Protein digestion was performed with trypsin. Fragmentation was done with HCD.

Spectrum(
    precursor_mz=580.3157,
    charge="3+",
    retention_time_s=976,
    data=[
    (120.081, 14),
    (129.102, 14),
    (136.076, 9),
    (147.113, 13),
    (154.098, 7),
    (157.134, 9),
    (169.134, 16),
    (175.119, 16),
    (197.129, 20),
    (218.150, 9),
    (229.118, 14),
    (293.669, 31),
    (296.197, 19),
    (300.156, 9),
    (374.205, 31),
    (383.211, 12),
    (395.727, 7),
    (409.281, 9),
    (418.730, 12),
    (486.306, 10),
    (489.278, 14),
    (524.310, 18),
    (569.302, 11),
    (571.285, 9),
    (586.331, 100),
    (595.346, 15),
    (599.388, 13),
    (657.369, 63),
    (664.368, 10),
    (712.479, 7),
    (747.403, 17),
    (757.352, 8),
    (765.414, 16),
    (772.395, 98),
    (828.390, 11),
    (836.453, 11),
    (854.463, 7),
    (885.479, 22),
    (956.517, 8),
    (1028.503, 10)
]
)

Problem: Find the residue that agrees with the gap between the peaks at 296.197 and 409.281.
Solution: Taking the difference yields 113.084, in agreement with leucine or isoleucine (L/I), residue mass 113.084.

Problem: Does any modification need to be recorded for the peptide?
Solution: No modifications to list.

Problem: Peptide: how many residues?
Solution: It has 17 residues.

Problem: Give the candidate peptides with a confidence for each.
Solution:
  PVVIDASTAIDAPSNLR (very strong)

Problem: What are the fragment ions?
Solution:
586.33,y5
772.40,y7
657.37,y6
293.67,y5++
885.48,y8
197.13,b2
296.20,b3
524.31,b5
765.41,b8-H2O
175.12,y1
169.13,a2
595.35,b6
229.12,internal-ID
489.28,y4
836.45,b9-H2O
569.30,y5-NH3
664.37,b7-H2O
300.16,internal-IDA
409.28,b4
956.52,y9
854.46,b9

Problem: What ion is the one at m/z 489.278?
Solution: The peak at m/z 489.278 is the ion y4, which here means the last 4 residues (SNLR), charge 1+.